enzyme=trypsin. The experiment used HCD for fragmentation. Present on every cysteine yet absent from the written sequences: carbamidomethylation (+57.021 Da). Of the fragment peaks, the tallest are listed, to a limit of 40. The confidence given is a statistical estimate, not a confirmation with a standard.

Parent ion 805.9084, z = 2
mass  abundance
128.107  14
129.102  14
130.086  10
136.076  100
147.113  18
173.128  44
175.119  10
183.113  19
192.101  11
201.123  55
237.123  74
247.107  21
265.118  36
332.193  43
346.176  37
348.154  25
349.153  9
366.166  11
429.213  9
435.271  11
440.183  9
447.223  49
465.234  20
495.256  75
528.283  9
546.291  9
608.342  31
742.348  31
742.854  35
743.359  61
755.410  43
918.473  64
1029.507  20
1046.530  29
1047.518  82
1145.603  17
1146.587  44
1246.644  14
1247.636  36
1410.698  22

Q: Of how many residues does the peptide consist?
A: 13 amino acid residues.

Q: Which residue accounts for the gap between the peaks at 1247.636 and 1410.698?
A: Between the peaks lies a gap of 163.062, matching tyrosine (Y), for which the residue mass is 163.063.

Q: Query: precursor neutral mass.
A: (m/z − 1.00728) × 2 = 1609.802 Da.

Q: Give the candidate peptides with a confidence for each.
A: VTYTVQ[Deamidated]YFIYGQK (almost certain, 99%)

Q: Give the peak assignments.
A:
* 129.102 = y1-H2O
* 130.086 = y1-NH3
* 136.076 = imm Y
* 147.113 = y1
* 173.128 = a2
* 183.113 = b2-H2O
* 201.123 = b2
* 237.123 = internal TY-CO
* 247.107 = internal TY-H2O
* 265.118 = internal TY
* 332.193 = y3
* 346.176 = b3-H2O
* 348.154 = internal TYT-H2O
* 349.153 = internal YGQ
* 366.166 = internal TYT
* 440.183 = internal Q[Deamidated]YF
* 447.223 = b4-H2O
* 465.234 = b4
* 495.256 = y4
* 546.291 = b5-H2O
* 608.342 = y5
* 755.410 = y6
* 918.473 = y7
* 1047.518 = y8
* 1146.587 = y9
* 1247.636 = y10
* 1410.698 = y11

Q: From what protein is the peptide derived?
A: Interleukin-20 receptor subunit alpha (IL20RA, Q9UHF4), residues 67 to 79.

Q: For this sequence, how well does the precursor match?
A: Theory gives m/z 805.9087; the error is then -0.3 ppm.

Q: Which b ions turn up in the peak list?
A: b2 and b4.